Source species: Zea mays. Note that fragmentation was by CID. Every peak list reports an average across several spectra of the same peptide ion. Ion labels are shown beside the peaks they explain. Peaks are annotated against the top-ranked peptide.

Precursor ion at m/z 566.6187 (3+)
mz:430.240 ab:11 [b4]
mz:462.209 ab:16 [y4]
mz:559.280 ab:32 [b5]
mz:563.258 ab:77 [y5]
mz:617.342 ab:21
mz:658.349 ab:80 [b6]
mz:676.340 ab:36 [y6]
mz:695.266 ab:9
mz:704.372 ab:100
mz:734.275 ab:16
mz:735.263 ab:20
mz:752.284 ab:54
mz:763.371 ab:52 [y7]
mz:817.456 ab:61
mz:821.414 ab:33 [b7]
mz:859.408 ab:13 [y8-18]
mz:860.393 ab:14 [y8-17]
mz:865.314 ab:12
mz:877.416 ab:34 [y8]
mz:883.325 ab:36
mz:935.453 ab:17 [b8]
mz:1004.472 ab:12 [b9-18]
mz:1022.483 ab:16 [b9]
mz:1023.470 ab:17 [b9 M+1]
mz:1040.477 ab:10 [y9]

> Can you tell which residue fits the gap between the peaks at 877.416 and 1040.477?
With a residue mass of 163.063, tyrosine (Y) matches the gap of 163.061.

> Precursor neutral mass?
Applying (m/z − 1.00728) × 3 yields 1696.834 Da.

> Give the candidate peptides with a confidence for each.
* KGMLEVYNSLTEEGK [confident, 99%]

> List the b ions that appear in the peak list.
b4, b5, b6, b7, b8 and b9.

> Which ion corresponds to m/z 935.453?
That's b8 at m/z 935.453, in other words the first 8 residues (KGMLEVYN), charge 1+.

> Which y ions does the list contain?
y4, y5, y6, y7, y8 and y9.